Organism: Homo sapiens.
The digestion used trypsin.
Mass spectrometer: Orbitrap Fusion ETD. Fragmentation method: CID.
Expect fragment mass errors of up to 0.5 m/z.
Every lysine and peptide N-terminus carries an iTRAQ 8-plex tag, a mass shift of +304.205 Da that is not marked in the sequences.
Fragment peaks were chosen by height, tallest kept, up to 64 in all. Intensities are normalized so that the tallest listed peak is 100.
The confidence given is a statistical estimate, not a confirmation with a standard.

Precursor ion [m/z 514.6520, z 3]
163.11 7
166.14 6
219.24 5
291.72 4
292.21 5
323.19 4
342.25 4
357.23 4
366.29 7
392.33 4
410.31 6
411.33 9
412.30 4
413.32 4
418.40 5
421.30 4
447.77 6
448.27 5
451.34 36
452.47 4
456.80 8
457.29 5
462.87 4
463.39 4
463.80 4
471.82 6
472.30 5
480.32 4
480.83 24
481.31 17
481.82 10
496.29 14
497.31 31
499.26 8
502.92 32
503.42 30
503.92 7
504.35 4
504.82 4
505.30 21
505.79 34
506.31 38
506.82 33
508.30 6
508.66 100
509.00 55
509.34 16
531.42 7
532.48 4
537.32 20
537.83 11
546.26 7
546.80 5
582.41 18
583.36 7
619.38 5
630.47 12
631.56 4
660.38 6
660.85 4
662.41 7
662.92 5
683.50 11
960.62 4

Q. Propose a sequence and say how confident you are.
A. LIVTQTMK
Certainty: very strong
Not ruled out: n/a

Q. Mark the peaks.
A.
451.34: y_1
582.41: y_2
291.72: y_2(2+)
683.50: y_3
342.25: y_3(2+)
456.80: y_5(2+)
506.31: y_6(2+)
418.40: b_1
531.42: b_2
630.47: b_3
366.29: b_4(2+)
960.62: b_6
480.83: b_6(2+)
497.31: y_6-H2O(2+)
537.32: b_7-H2O(2+)
503.42: a_2
508.66: parent-H2O(3+)
452.47: y_1 isotope
583.36: y_2 isotope
631.56: b_3 isotope

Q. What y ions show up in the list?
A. y1, y2, y3, y5 and y6.

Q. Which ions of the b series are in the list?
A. b1, b2, b3, b4 and b6.

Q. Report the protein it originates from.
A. Beta-lactoglobulin (LGB, P02754, Bos taurus), residues 17 to 24.

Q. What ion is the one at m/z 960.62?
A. m/z 960.62: b_6, the first 6 residues (LIVTQT), charge 1+.